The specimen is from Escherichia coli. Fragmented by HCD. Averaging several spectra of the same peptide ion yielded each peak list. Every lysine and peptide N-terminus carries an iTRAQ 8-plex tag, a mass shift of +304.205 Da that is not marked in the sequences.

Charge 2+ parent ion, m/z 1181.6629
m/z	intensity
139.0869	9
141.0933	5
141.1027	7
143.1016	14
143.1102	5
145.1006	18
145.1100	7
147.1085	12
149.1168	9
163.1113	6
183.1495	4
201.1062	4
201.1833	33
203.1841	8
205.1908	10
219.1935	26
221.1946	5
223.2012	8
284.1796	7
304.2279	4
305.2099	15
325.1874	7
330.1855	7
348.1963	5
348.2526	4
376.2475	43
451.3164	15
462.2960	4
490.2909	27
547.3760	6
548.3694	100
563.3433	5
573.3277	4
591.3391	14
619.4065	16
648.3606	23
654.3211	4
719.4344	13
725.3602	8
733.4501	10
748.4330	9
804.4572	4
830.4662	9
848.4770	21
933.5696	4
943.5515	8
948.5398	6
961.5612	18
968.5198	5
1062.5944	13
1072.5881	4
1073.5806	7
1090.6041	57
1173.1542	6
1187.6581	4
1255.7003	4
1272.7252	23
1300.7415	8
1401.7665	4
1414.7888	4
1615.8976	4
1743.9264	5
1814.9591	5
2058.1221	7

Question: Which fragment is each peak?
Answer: 451.3164 y1 +K, 548.3694 y2 +P, 619.4065 y3 +A, 733.4501 y4 +N, 948.5398 y6 +SQ, 1062.5944 y7 +N, 1272.7252 y9 +PI, 1401.7665 y10 +E, 1615.8976 y12 +TL, 376.2475 b1 +A, 490.2909 b2 +N, 591.3391 b3 +T, 648.3606 b4 +G, 848.4770 b6 +VT, 961.5612 b7 +L, 1090.6041 b8 +E, 1187.6581 b9 +P, 1300.7415 b10 +I, 1414.7888 b11 +N, 1743.9264 b14 +SQN, 1814.9591 b15 +A, 1255.7003 y9-NH3, 573.3277 b3-H2O, 830.4662 b6-H2O, 943.5515 b7-H2O, 1072.5881 b8-H2O, 1073.5806 b8-NH3, 348.2526 a1, 462.2960 a2, 563.3433 a3, 933.5696 a7, 1173.1542 parent-NH3^2+, 325.1874 internal-PIN, 654.3211 internal-PINSQN, 305.2099 tag ion

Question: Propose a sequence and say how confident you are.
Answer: ANTGVTLEPINSQNAPK, probability 99%

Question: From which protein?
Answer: Glutamate/gamma-aminobutyrate antiporter (gadC, P63235), residues 473 to 489.

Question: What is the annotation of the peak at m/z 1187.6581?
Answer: You are looking at b9 at m/z 1187.6581, which corresponds to the first 9 residues (ANTGVTLEP), charge 1+.

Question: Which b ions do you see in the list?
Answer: b1, b2, b3, b4, b6, b7, b8, b9, b10, b11, b14 and b15.

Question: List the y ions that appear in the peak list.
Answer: y1, y2, y3, y4, y6, y7, y9, y10 and y12.